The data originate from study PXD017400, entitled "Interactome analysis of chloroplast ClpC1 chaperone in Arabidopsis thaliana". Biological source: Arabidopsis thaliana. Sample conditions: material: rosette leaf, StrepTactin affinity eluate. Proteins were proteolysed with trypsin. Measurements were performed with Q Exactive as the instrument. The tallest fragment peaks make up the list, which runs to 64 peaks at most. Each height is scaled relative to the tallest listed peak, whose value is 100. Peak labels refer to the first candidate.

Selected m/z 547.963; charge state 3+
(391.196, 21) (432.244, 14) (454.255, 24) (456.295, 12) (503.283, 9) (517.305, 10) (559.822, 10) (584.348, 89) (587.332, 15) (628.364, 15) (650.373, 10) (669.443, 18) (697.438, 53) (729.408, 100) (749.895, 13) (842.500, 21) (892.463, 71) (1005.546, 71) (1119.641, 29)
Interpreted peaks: 729.408 = y7 | 892.463 = y8 +Y | 1005.546 = y9 +L | 503.283 = y9++ | 559.822 = y10++ +I | 391.196 = internal NYI
Top hit: VFNYILYGNGKPTR
How sure: 90%
Mods: none; Intensity explained: 47%; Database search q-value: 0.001; From protein: DNA-directed RNA polymerase subunit beta'' (rpoC2, P56764); Organism: Arabidopsis thaliana